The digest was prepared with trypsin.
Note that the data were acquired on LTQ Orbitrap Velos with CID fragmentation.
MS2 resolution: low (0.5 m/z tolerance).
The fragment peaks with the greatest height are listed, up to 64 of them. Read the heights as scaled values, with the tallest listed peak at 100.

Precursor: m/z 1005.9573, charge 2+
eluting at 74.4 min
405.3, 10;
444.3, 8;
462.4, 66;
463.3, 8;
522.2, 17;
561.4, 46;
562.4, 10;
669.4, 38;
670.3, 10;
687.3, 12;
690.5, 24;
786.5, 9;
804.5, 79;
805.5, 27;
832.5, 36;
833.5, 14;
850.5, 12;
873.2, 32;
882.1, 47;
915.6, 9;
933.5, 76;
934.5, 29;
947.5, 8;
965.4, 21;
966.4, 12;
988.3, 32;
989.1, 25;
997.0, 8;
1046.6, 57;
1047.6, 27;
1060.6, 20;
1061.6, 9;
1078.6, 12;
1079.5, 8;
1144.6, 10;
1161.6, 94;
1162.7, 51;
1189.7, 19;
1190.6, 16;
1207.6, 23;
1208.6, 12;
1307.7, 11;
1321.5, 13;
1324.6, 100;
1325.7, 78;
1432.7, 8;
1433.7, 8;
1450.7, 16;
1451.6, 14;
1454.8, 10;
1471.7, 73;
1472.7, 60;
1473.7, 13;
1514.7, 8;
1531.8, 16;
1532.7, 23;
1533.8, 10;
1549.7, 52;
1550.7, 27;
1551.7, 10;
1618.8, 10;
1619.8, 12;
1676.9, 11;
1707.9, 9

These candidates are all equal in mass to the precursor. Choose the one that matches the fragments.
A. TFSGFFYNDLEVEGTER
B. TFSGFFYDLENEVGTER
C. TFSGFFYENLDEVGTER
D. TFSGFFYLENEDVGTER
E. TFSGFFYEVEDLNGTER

Choice B (TFSGFFYDLENEVGTER).

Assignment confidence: almost certain, 99%
Fragment ions: [(1324.6, "y11"), (1161.6, "y10"), (804.5, "y7"), (1325.7, "y11 13C"), (933.5, "y8"), (1471.7, "y12"), (462.4, "y4"), (1472.7, "y12 13C"), (1046.6, "y9"), (1549.7, "b13"), (1162.7, "y10 13C"), (882.1, "y15 2+"), (561.4, "y5"), (669.4, "b6-H2O"), (832.5, "b7-H2O"), (934.5, "y8 13C"), (1550.7, "b13 13C"), (1047.6, "y9 13C"), (805.5, "y7 13C"), (690.5, "y6"), (1207.6, "b10"), (1532.7, "b13-NH3"), (965.4, "b8"), (1060.6, "b9-H2O"), (1189.7, "b10-H2O"), (522.2, "b5-H2O"), (1450.7, "b12"), (1190.6, "b10-H2O 13C"), (1531.8, "b13-H2O"), (1451.6, "b12 13C"), (833.5, "b7-H2O 13C"), (1321.5, "b11"), (966.4, "b8 13C"), (687.3, "b6"), (1078.6, "b9"), (850.5, "b7"), (1208.6, "b10 13C"), (1619.8, "y13 13C"), (1307.7, "y11-NH3"), (405.3, "y3"), (670.3, "b6-H2O 13C"), (1618.8, "y13"), (1533.8, "b13-NH3 13C"), (1144.6, "y10-NH3"), (562.4, "y5 13C"), (1454.8, "y12-NH3"), (1061.6, "b9-H2O 13C"), (786.5, "y7-H2O"), (1707.9, "b15"), (463.3, "y4 13C"), (444.3, "y4-H2O"), (1432.7, "b12-H2O"), (947.5, "b8-H2O"), (1079.5, "b9 13C"), (997.0, "prec-H2O 2+")]